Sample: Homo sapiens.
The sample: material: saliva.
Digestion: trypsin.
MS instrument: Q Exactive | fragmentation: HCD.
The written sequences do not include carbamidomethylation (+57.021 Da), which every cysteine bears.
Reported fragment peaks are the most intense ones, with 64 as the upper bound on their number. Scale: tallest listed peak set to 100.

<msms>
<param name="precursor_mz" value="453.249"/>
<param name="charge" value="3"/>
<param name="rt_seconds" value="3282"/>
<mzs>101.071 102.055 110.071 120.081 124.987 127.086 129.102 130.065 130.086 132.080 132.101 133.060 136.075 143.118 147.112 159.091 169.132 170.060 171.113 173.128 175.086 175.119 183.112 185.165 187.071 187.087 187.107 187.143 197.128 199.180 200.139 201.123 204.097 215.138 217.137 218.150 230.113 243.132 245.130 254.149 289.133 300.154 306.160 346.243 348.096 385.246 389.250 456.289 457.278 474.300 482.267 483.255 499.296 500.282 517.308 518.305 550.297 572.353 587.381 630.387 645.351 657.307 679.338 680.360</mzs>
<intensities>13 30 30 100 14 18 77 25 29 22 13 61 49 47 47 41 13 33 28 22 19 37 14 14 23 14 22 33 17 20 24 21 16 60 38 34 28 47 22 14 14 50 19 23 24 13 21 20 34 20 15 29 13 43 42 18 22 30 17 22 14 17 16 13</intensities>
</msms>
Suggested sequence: LEGLEDALQK[+43.0058]AK
Probability correct: 90%
Molecular formula: C58H100N16O21
Calculated mass: 1356.7249 Da
Intensity explained: 33%
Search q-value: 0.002
Observed mass: 1356.725 Da
Stretches of unproven order: L1-E2, L4-D6
Assigned peaks: immonium Q = 101.071, immonium E = 102.055, y1-H2O = 129.102, y1-NH3 = 130.086, y1 = 147.112, y2-H2O = 200.139, y2-NH3 = 201.123, a2 = 215.138, y2 = 218.150, b2 = 243.132, b3 = 300.154, y3 = 389.250, y4-H2O = 499.296, y4-NH3 = 500.282, y4 = 517.308, y5 = 630.387, b6 = 657.307